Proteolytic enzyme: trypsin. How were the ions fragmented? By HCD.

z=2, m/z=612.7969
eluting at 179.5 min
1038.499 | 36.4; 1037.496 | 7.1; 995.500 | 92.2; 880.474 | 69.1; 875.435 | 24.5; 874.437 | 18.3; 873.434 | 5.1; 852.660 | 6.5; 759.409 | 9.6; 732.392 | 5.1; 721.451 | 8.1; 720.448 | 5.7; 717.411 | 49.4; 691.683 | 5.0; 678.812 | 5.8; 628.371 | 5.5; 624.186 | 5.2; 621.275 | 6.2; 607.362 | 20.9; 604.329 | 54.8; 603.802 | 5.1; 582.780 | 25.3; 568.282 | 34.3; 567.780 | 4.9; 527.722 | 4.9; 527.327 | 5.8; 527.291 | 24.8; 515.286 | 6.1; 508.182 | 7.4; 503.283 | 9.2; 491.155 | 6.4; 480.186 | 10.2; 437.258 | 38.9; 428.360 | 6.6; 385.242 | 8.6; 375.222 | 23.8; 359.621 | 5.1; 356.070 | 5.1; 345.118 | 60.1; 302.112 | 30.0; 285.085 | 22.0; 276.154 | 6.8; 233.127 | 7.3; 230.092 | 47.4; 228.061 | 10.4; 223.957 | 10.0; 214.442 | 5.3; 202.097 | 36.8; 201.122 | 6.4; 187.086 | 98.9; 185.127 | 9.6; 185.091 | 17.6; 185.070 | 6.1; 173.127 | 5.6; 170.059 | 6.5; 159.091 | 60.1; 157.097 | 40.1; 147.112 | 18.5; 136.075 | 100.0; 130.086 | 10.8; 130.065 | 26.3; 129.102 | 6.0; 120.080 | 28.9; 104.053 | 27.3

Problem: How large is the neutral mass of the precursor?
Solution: It comes to 1223.579 Da, via (m/z − 1.00728) × 2.

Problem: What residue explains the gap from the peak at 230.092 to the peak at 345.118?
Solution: That is a gap of 115.026, so it matches aspartate (D) (residue mass 115.027).

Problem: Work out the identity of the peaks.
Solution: 147.112 = y1 +K | 276.154 = y2 +E | 375.222 = y3 +V | 503.283 = y4 +Q | 604.329 = y5 +T | 717.411 = y6 +L | 880.474 = y7 +Y | 995.500 = y8 +D | 230.092 = b1 +[Carbamyl]-W | 345.118 = b2 +D | 508.182 = b3 +Y | 129.102 = y1-H2O | 130.086 = y1-NH3 | 202.097 = a1 | 480.186 = a3 | 136.075 = imm. Y | 159.091 = imm. W

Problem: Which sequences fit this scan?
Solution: [Carbamyl]-WDYLTQVEK
Probability: 99%

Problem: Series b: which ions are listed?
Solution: b1, b2 and b3.

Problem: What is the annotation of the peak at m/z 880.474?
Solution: m/z 880.474 is identified as y7, representing the last 7 residues (YLTQVEK), charge 1+.

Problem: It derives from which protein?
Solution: Calcyclin-binding protein (CACYBP, Q9HB71), residues 163 to 171.

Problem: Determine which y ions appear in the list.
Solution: y1, y2, y3, y4, y5, y6, y7 and y8.